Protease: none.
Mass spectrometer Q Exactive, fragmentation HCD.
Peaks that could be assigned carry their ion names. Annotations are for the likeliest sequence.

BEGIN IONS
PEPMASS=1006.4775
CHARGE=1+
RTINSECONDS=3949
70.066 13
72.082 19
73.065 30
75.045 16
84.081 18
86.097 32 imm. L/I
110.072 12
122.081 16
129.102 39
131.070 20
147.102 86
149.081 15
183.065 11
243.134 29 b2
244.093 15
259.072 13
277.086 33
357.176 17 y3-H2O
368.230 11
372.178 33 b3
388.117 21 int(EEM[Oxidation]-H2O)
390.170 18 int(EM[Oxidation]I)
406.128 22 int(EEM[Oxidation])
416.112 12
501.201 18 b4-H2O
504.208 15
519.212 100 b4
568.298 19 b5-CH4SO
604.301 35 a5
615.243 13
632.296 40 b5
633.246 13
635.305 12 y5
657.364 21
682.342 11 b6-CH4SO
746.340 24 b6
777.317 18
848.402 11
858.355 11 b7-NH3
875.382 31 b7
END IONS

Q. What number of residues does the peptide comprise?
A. 8 residues.

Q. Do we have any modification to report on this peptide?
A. Yes, record oxidation on M4.

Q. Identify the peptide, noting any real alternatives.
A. LEEM[Oxidation]INEL
Confidence: very strong, 99%